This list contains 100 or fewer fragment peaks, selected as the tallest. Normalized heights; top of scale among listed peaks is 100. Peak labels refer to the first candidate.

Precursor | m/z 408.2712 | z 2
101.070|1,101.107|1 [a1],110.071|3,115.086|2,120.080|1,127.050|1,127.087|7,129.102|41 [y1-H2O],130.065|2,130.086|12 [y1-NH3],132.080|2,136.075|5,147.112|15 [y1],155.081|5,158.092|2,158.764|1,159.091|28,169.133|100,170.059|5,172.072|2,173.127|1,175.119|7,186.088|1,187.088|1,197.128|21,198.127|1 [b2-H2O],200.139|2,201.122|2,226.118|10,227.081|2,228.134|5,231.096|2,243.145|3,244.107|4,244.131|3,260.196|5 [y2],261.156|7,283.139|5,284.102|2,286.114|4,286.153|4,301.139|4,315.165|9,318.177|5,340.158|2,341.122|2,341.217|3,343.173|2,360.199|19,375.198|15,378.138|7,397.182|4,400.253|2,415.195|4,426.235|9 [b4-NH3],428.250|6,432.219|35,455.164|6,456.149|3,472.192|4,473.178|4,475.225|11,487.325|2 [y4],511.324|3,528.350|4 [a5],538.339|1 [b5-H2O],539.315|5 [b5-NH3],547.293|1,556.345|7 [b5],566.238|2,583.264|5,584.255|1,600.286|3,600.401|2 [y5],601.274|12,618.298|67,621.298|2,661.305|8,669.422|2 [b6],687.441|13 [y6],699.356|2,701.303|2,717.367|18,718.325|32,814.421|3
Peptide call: KSINIIK - 0.70; KSLNLLK - 0.20
Leucine and isoleucine cannot be told apart here.
Neutral mass: 814.528 Da

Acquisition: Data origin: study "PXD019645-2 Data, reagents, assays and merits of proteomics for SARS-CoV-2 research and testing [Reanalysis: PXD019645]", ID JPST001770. Enzyme used for proteolysis: trypsin. Spectra from Orbitrap Fusion Lumos.